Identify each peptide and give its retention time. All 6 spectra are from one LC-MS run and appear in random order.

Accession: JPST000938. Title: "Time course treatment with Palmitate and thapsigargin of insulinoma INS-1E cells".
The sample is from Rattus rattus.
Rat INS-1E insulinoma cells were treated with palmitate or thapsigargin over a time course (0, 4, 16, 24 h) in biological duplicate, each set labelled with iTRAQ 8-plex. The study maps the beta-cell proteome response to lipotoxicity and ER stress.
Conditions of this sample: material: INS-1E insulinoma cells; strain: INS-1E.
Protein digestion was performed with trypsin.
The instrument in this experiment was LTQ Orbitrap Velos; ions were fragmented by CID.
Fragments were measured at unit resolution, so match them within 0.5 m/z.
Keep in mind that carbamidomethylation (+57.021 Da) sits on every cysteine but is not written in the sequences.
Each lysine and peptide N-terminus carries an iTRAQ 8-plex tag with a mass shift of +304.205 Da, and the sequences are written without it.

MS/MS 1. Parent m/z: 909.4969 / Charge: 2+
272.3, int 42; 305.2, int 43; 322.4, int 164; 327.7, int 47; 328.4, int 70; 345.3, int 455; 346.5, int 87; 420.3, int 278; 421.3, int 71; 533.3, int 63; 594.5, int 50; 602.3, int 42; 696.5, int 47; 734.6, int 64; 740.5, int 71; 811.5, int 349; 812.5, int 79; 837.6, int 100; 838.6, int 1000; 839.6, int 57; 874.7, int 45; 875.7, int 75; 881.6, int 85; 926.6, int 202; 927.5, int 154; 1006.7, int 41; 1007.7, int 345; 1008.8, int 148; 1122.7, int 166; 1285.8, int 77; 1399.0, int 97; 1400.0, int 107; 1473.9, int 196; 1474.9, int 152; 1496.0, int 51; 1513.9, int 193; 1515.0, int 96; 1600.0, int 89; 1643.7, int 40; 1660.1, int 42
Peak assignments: 328.4 is y3-NH3, 345.3 is y3, 420.3 is b1, 421.3 is b1 isotope, 533.3 is b2, 696.5 is b3, 811.5 is b4, 812.5 is b4 isotope, 874.7 is y5-H2O, 875.7 is y5-NH3, 926.6 is b5, 927.5 is b5 isotope, 1007.7 is y6, 1008.8 is y6 isotope, 1122.7 is y7, 1285.8 is y8, 1399.0 is y9, 1400.0 is y9 isotope, 1473.9 is b7, 1474.9 is b7 isotope, 1513.9 is b8-NH3, 1515.0 is b8-NH3 isotope
Proposed sequence: DLYDDKDGLR
How sure: 99%
RT (min): 35.4

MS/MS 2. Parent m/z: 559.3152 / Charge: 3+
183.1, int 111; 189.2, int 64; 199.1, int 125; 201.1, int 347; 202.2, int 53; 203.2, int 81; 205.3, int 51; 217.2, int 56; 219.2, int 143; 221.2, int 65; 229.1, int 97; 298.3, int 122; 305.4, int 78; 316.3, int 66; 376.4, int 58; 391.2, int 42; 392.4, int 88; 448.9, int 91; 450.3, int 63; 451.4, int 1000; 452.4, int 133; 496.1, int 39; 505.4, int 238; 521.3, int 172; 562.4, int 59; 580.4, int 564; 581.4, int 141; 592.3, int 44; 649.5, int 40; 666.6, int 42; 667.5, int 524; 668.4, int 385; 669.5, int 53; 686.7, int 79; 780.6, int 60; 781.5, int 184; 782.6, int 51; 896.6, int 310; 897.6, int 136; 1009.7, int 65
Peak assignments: 392.4 is b1, 448.9 is b5(2+), 451.4 is y1, 452.4 is y1 isotope, 521.3 is b2, 562.4 is y2-H2O, 580.4 is y2, 581.4 is y2 isotope, 649.5 is y3-H2O, 667.5 is y3, 780.6 is y4, 781.5 is b4, 782.6 is b4 isotope, 896.6 is b5, 897.6 is b5 isotope, 1009.7 is b6
Proposed sequence: SEFIDLSEK
How sure: 99%
RT (min): 47.0

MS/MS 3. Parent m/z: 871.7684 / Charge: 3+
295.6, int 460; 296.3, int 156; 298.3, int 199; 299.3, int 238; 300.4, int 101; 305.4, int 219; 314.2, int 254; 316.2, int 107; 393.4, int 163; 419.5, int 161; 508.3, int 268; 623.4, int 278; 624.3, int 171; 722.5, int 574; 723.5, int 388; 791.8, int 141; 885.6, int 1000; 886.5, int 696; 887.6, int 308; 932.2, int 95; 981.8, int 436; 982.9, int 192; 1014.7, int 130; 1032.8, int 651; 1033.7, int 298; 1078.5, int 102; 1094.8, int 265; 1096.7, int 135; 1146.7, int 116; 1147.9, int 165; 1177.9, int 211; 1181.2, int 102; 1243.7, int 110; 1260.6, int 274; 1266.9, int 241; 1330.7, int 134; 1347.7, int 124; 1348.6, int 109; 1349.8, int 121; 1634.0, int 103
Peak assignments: 295.6 is b2(2+), 393.4 is y3, 508.3 is y4, 623.4 is y5, 722.5 is y6, 791.8 is b11(2+), 885.6 is y7, 886.5 is y7 isotope, 981.8 is b5, 982.9 is b5 isotope, 1014.7 is y8-H2O, 1032.8 is y8, 1033.7 is y8 isotope, 1094.8 is b6, 1146.7 is y9, 1177.9 is b7-H2O, 1243.7 is y10-NH3, 1260.6 is y10, 1266.9 is b8, 1330.7 is y11-NH3, 1347.7 is y11, 1348.6 is y11 isotope
Proposed sequence: REYLDLTASNNFYVDDFAR
How sure: 99%
RT (min): 53.9

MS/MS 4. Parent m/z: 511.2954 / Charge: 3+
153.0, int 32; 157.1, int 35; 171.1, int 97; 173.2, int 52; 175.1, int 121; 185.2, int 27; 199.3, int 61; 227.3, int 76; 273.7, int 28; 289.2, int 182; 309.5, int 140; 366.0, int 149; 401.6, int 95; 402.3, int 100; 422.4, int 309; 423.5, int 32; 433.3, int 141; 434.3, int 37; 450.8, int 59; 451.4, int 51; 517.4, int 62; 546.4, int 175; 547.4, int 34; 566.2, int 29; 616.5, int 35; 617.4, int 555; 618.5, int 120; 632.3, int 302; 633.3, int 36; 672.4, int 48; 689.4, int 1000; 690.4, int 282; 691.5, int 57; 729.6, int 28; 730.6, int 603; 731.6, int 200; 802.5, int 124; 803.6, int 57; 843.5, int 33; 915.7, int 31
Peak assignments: 157.1 is y1-H2O, 175.1 is y1, 289.2 is y2, 309.5 is b3(2+), 366.0 is b4(2+), 401.6 is y7(2+), 402.3 is y3, 422.4 is b5(2+), 433.3 is b1, 434.3 is b1 isotope, 517.4 is y4, 546.4 is b2, 547.4 is b2 isotope, 617.4 is b3, 618.5 is b3 isotope, 632.3 is y5, 633.3 is y5 isotope, 672.4 is y6-NH3, 689.4 is y6, 690.4 is y6 isotope, 730.6 is b4, 731.6 is b4 isotope, 802.5 is y7, 803.6 is y7 isotope, 843.5 is b5, 915.7 is y8
Proposed sequence: QLALIGDDINR
How sure: 99%
RT (min): 48.1

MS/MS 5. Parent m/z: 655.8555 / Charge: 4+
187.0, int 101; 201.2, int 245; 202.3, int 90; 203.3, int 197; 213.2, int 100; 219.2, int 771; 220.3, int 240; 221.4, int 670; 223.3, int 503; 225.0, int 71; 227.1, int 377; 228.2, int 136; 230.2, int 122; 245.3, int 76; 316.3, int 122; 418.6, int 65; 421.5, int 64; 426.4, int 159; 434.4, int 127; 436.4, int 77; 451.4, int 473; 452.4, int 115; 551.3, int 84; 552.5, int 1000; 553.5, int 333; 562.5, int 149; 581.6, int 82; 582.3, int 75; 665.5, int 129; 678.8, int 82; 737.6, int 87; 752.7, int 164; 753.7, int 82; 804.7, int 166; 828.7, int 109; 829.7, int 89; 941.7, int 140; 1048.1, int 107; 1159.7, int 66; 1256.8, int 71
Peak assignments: 434.4 is b1, 451.4 is y1, 452.4 is y1 isotope, 552.5 is y2, 581.6 is b2, 665.5 is y3, 678.8 is b9(2+), 752.7 is y4, 753.7 is y4 isotope, 828.7 is b4, 941.7 is b5, 1256.8 is b8
Proposed sequence: EM[Oxidation]SCIAEDVIIVTSSLTK
How sure: 99%
RT (min): 65.5

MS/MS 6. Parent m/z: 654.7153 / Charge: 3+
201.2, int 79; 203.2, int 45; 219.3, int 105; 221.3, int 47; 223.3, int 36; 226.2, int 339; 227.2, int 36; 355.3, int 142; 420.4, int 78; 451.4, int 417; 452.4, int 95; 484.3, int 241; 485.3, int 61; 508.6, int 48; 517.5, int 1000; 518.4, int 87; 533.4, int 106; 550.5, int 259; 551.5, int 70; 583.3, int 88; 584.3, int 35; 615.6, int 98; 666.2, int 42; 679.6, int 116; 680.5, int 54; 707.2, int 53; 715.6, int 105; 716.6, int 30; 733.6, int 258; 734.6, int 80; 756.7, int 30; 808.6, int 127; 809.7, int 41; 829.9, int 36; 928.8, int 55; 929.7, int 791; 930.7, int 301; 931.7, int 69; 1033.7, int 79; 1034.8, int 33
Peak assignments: 226.2 is y1(2+), 420.4 is b1, 451.4 is y1, 452.4 is y1 isotope, 517.5 is y6(2+), 533.4 is b2, 550.5 is y2, 551.5 is y2 isotope, 615.6 is y8(2+), 666.2 is y9(2+), 679.6 is y3, 680.5 is y3 isotope, 715.6 is b4-H2O or y10(2+), 733.6 is b4, 734.6 is b4 isotope, 756.7 is b11(2+), 808.6 is y4, 809.7 is y4 isotope, 929.7 is b6, 930.7 is b6 isotope, 1033.7 is y6, 1034.8 is y6 isotope
Proposed sequence: DIVTPVPQEEVK
How sure: 99%
RT (min): 41.7